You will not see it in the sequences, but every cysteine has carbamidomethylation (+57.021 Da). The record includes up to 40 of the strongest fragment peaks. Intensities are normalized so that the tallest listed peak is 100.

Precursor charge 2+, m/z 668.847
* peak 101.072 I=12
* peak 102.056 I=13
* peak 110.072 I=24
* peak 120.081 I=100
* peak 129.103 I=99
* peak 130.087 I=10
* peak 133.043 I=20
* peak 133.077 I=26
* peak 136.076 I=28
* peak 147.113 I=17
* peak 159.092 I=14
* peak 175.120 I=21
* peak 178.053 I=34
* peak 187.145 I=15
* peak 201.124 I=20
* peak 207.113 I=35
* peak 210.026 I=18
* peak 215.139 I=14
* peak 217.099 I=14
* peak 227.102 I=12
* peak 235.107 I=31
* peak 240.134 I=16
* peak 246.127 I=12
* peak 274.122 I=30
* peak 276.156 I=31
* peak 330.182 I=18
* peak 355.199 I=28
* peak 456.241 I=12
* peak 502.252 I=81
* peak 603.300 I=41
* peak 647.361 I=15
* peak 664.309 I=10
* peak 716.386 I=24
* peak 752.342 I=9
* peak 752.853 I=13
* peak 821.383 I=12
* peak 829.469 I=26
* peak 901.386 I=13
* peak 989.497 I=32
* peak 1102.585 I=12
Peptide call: FSLCILTPEKE [99%]
Mods: only the fixed ones | Species: Homo sapiens | Precursor neutral mass: 1335.679 Da
Identified fragments: y2 = 276.156, y4 = 502.252, y5 = 603.300, y6 = 716.386, y7 = 829.469, y8 = 989.497, y9 = 1102.585, b2 = 235.107, b2-18 = 217.099, b3-18 = 330.182, a2 = 207.113, int. LT-28 = 187.145, int. SL = 201.124, int. LT = 215.139, int. PE = 227.102, int. LC-28 = 246.127, int. LC = 274.122, int. PEK = 355.199, E immonium = 102.056, F immonium = 120.081, C(cam) immonium = 133.043

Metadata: Derived from Homo sapiens. Conditions of this sample: strain: HUVEC; material: endothelial cell lysate immunoprecipitate; treatment: untreated; time: 0 min; method: nanoLC-MS/MS Q Exactive, label-free DDA. The experiment used HCD for fragmentation.